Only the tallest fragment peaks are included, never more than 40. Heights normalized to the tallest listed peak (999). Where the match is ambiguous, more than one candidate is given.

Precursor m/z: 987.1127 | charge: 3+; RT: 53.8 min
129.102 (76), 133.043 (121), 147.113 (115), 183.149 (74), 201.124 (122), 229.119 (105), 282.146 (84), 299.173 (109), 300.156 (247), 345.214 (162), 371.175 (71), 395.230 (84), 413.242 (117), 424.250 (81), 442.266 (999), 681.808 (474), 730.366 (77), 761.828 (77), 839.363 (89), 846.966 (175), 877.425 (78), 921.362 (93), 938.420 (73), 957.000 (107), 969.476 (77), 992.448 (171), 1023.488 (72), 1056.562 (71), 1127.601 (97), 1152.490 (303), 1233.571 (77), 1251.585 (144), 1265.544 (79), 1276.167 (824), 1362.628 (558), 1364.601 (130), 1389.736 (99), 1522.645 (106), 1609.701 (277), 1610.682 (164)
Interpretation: EVAISTFSSSNQVSC(+57.02)PLC(+57.02)DQC(+57.02)FPPTK (very strong, 99%)
Chemical formula: C125H195N33O44S3 | Precursor mass error: -1.2 ppm | Intensity explained: 68% | Cleavages seen: 14 of 25 | Protein match: BRCA1-A complex subunit RAP80 (UIMC1, Q96RL1) | Precursor neutral mass: 2958.316 Da
Ion assignments:
129.102 76 y1-18
133.043 121 immonium C(cam)
147.113 115 y1
183.149 74 unassigned
201.124 122 a2
229.119 105 b2
282.146 84 b3-18
299.173 109 unassigned
300.156 247 b3
345.214 162 y3
371.175 71 internal C(+57.02)PL
395.230 84 b4-18
413.242 117 b4
424.250 81 y4-18
442.266 999 y4
681.808 474 y11^2+
730.366 77 b7-18
761.828 77 y12^2+
839.363 89 unassigned
846.966 175 unassigned
877.425 78 y7
921.362 93 unassigned
938.420 73 unassigned
957.000 107 unassigned
969.476 77 unassigned
992.448 171 y8
1023.488 72 unassigned
1056.562 71 unassigned
1127.601 97 unassigned
1152.490 303 y9
1233.571 77 b12-18
1251.585 144 b12
1265.544 79 y10
1276.167 824 unassigned
1362.628 558 y11
1364.601 130 unassigned
1389.736 99 unassigned
1522.645 106 y12
1609.701 277 y13
1610.682 164 unassigned

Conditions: The material is from Homo sapiens. Sample details: material: cell lysate affinity pull-down. Peptides were produced with trypsin as the protease. Which instrument and fragmentation? Q Exactive Plus and HCD.